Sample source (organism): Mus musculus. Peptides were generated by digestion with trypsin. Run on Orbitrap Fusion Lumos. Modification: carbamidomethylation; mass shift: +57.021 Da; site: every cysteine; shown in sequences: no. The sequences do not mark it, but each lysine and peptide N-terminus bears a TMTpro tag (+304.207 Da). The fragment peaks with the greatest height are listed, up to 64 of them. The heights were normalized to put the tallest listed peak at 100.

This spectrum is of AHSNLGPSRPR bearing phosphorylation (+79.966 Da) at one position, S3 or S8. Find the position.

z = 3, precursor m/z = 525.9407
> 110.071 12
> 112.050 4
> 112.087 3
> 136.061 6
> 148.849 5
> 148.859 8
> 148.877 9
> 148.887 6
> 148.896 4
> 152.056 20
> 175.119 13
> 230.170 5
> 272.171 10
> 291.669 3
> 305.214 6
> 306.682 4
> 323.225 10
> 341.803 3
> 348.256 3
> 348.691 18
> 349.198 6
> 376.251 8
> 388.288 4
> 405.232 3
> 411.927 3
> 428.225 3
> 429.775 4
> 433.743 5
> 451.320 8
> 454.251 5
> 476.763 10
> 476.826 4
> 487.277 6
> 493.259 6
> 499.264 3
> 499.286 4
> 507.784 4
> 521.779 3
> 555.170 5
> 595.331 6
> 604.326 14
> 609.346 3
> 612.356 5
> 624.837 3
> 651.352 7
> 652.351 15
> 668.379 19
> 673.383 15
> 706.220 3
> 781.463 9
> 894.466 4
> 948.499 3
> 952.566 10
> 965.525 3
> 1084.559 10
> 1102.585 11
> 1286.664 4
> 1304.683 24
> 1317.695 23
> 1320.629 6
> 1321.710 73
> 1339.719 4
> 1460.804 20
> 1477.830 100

Agreement with y5^2+ at 306.682 and y5 at 612.356 is found for S3 but not for S8. Modification site S3, peptide AHS(ph)NLGPSRPR.

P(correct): 99%
Identified fragments: Imm-H at 110.071 | Imm-R-NH3 at 112.087 | y1 at 175.119 | y2 at 272.171 | b3-H3PO4^2+ at 291.669 | cleaved tag at 305.214 | y5^2+ at 306.682 | a1 at 348.256 | b4-H3PO4^2+ at 348.691 | b1 at 376.251 | b5-H3PO4^2+ at 405.232 | b6-H3PO4^2+ at 433.743 | y5-NH3 at 595.331 | y5 at 612.356 | y6-NH3 at 652.351 | y9-H3PO4 at 965.525 | y10-H3PO4 at 1102.585